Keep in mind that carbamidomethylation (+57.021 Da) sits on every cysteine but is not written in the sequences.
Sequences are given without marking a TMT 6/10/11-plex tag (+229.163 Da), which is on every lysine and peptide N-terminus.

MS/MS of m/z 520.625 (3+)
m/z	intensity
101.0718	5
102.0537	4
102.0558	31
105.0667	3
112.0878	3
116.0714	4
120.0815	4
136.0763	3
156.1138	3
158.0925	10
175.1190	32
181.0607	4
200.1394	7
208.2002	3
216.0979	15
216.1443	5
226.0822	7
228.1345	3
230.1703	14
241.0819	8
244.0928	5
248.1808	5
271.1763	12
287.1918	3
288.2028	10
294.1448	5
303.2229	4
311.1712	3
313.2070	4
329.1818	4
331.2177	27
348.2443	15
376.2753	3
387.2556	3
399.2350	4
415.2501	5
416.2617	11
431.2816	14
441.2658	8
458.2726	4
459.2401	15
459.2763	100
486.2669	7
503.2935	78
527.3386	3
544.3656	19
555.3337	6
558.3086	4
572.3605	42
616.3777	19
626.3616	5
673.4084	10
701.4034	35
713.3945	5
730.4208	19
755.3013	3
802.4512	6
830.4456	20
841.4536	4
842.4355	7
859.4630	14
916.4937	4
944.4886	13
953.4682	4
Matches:
1) TQLEENISQLR, almost certain
PTMs: only the fixed ones; Matched intensity: 84%; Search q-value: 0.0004; Taxon: Mus musculus; Observed mass: 1558.853 Da
Explained peaks:
459.2763	b2
503.2935	y4
572.3605	b3
701.4034	b4
175.1190	y1
102.0558	immonium E
331.2177	b1
830.4456	b5
544.3656	a3
730.4208	y6
616.3777	y5
216.0979	int SQ
859.4630	y7
431.2816	a2
230.1703	whole tag
944.4886	b6
271.1763	y2-NH3
416.2617	y3
158.0925	y1-NH3
673.4084	a4
288.2028	y2
441.2658	b2-H2O
842.4355	y7-NH3
226.0822	int EN-H2O
486.2669	y4-NH3
200.1394	int NI-CO
802.4512	a5
555.3337	b3-NH3
713.3945	y6-NH3
101.0718	immonium Q
244.0928	int EN
399.2350	y3-NH3
303.2229	a1
916.4937	a6
841.4536	y7-H2O
329.1818	int ISQ
311.1712	int ISQ-H2O
112.0878	immonium R-NH3
228.1345	int NI

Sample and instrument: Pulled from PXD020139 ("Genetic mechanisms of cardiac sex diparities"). The biological material was derived from Mus musculus. Conditions of this sample: material: heart; mixed conditions: sexes and strains or genotypes in one TMT set; fraction: 3. The peptides result from digestion with trypsin. Fragmentation by HCD; spectra measured on Q Exactive HF.